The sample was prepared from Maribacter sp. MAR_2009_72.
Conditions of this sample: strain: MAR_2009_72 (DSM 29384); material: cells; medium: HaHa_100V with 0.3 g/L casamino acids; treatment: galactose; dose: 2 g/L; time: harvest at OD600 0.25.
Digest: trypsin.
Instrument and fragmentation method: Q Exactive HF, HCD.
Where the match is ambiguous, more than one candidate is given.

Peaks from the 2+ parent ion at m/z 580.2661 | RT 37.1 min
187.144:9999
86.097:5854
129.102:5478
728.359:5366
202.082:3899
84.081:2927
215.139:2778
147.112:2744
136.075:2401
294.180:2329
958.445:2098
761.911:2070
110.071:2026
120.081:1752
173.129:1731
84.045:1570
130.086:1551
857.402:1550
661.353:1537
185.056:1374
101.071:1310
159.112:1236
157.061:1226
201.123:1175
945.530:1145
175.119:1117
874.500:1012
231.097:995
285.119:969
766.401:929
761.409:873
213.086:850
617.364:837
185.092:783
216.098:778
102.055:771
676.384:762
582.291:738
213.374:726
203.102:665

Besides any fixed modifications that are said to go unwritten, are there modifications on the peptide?
No modifications to list.

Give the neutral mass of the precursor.
Neutral mass: 1158.518 Da; formula: (m/z − 1.00728) × 2.

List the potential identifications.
{"SNTEFGTEFK": "99%"}

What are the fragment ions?
84.045 -> immonium E-H2O; 84.081 -> immonium K-NH3; 102.055 -> immonium E; 120.081 -> immonium F; 129.102 -> y1-H2O; 130.086 -> y1-NH3; 147.112 -> y1; 185.056 -> b2-NH3; 202.082 -> b2; 285.119 -> b3-H2O; 294.180 -> y2; 728.359 -> y6; 857.402 -> y7; 958.445 -> y8